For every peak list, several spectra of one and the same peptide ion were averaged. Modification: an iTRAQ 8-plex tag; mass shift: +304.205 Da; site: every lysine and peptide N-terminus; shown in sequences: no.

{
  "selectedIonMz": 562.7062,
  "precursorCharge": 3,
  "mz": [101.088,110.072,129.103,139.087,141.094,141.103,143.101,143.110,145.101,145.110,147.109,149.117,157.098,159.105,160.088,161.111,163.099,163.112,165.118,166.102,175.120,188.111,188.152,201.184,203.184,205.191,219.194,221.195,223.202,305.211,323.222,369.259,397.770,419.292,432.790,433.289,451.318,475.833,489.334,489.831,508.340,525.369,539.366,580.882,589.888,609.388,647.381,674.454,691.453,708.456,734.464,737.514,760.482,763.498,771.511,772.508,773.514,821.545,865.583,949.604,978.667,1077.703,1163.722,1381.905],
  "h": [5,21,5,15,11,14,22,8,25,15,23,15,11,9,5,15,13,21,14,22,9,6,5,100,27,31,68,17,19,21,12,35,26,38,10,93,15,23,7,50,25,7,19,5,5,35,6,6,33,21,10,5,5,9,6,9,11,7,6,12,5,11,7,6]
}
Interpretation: KGAIVTGK
Reliability: firm
Other possibilities: nothing close
Mods: only the fixed ones
Molecular formula: C55[13C]21H136N19[15N]3O19
Calculated mass: 1685.0968 Da
From protein: Small ribosomal subunit protein bS1 (rpsA, P0AG67)
Location: 450-457
Protein's organism: Escherichia coli
Peak assignments: tag ion (305.211), b1²⁺ (369.259), b2²⁺ (397.770), b3²⁺ (433.289), y1 (451.318), b4²⁺ (489.831), y2 (508.340), b5²⁺ (539.366), b6-H2O²⁺ (580.882), b6²⁺ (589.888), y3 (609.388), y4 (708.456), b1 (737.514), y5 (821.545), y7 (949.604), b4 (978.667)

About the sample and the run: The sample was taken from Escherichia coli. For these spectra the fragmentation method was HCD.